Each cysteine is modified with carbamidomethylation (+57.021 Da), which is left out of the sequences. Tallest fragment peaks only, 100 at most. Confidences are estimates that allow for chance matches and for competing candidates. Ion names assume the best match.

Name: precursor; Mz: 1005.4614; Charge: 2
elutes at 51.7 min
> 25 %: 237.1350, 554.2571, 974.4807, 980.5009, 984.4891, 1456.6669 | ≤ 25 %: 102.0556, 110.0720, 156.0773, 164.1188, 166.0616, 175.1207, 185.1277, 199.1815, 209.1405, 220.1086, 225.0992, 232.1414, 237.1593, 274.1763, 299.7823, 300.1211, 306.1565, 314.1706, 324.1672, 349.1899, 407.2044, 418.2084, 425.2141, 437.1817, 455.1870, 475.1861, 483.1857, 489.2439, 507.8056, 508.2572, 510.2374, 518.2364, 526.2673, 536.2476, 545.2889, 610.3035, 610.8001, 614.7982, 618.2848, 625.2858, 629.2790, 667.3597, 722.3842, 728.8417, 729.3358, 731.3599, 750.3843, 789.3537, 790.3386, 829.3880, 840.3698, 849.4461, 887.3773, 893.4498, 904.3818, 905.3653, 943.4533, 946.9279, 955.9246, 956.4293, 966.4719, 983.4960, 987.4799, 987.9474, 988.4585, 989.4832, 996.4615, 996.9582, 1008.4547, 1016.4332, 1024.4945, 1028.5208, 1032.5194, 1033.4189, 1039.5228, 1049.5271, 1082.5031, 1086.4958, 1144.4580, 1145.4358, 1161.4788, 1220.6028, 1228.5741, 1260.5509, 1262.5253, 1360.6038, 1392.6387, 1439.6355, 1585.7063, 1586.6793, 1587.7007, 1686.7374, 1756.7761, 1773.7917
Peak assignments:
102.06: imm. E
110.07: imm. H
175.12: y1
209.14: a2
225.10: int. HS
232.14: y2
237.14: b2
306.16: b3-H2O
324.17: b3
407.20: b4-H2O
418.21: y4
425.21: b4
455.19: int. HSTE
489.24: y5
536.25: b5-H2O
554.26: b5
610.80: b11^2
618.28: y6
722.38: a7
728.84: y14^2
750.38: b7
790.34: y8
849.45: b8
904.38: y9
946.93: y18-H2O^2
955.92: y18^2
956.43: y18^2 M+1
996.46: parent-H2O^2
996.96: parent-NH3^2
1033.42: y10
1144.46: y11-NH3
1161.48: y11
1220.60: b11
1260.55: y12
1392.64: b13
1439.64: y14-NH3
1456.67: y14
1585.71: y15
1686.74: y16
1756.78: y17-NH3
1773.79: y17
Peptide call: VHSTEPVVQENGDEAGEGR
Probability correct: 0.99
PTMs: none
Formula: C81H128N26O34
Calculated monoisotopic mass: 2008.9086 Da
Taxon: Homo sapiens
Order not shown by the fragments: P6-V7, G12-D13, G16-E17

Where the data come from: The sample derives from Homo sapiens. Fragmented using HCD.